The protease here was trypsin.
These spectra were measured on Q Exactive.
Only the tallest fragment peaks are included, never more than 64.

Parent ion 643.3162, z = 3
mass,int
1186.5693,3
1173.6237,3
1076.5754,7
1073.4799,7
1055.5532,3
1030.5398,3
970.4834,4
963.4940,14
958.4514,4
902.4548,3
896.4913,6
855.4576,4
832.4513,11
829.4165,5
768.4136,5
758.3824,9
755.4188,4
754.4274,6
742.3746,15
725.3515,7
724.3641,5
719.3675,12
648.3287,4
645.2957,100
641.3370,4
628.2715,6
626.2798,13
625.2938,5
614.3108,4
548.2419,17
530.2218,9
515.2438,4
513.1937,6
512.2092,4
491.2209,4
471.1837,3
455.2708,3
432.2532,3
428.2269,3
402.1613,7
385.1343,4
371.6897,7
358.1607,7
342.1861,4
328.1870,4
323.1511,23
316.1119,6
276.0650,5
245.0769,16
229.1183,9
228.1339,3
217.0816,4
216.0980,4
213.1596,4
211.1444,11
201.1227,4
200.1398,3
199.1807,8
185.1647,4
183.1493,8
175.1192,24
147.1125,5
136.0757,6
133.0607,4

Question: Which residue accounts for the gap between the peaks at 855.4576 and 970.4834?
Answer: The peaks are 115.0258 apart, matching aspartate (D) with residue mass 115.0269.

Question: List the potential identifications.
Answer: QSDAQIVIDEALPGSNDR, probability 99%

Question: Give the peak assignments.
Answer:
ion	m/z
y6	645.2957
y1	175.1192
y6++	323.1511
y5	548.2419
internal-DE	245.0769
b7	742.3746
b6-NH3	626.2798
internal-LP	211.1444
b5	530.2218
internal-ID	229.1183
y7	758.3824
internal-LP-CO	183.1493
internal-IDE	358.1607
b7-NH3	725.3515
y10	1073.4799
b4	402.1613
b5-NH3	513.1937
internal-DEA	316.1119
y6-NH3	628.2715
y8	829.4165
b6-H2O	625.2938
b7-H2O	724.3641
internal-VID	328.1870
b9	970.4834
y4	491.2209
b8	855.4576
b4-NH3	385.1343
b5-H2O	512.2092
internal-DE-CO	217.0816
y9	958.4514
internal-IV-CO	185.1647
internal-ID-CO	201.1227
internal-IV	213.1596
b2	216.0980
y11	1186.5693
internal-PGSND	471.1837

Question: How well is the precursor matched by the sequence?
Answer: By calculation the m/z is 643.3167, which means an error of -0.8 ppm.

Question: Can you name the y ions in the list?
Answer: y1, y4, y5, y6, y7, y8, y9, y10 and y11.